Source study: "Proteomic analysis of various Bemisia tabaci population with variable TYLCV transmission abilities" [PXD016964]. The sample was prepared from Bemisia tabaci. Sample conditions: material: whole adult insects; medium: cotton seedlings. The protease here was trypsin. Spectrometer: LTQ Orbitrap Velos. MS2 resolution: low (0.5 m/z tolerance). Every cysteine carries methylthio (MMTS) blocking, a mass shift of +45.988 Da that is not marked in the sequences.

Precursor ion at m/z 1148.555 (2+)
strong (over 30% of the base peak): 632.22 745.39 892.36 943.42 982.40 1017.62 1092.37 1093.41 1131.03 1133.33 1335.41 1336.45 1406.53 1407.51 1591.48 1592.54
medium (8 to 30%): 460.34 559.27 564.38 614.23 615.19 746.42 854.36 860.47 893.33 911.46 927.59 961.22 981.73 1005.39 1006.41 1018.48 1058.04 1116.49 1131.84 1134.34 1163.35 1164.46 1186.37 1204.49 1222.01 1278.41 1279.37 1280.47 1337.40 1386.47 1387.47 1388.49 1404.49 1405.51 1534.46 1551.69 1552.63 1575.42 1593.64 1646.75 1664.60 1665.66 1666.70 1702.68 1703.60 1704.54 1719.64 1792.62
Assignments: y7 = 892.36, y12 = 1335.41, y15 = 1591.48, y15+i = 1592.54, y13 = 1406.53, y12+i = 1336.45, y9 = 1092.37, y20^2 = 1017.62, y13+i = 1407.51, y6 = 745.39, b12 = 1133.33, y9+i = 1093.41, y5 = 632.22, b10-H2O = 943.42, y19^2 = 982.40, y8 = 1005.39, y10 = 1163.35, b15 = 1404.49, y10+i = 1164.46, b21^2 or y21-H2O^2 = 1058.04, b15+i = 1405.51, b17 = 1664.60, y7+i = 893.33, y16 = 1719.64, y14 = 1534.46, y8+i = 1006.41, y16-NH3 = 1702.68, b17+i = 1665.66, y11 = 1278.41, b16 = 1551.69, b15-H2O = 1386.47, y6+i = 746.42, b12+i = 1134.34, b10 = 961.22, y16^2 = 860.47, b18 = 1792.62, y5-H2O = 614.23, b13 = 1204.49, b17-H2O = 1646.75, b13-H2O = 1186.37, b6-H2O = 559.27, b16+i = 1552.63
Plausible peptides:
1. YVAGSVQGQAGDASLFIQNHAY: 0.99
Cleavages seen: 15 of 21; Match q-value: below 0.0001; Protein's organism: Bemisia tabaci; Precursor neutral mass: 2295.095 Da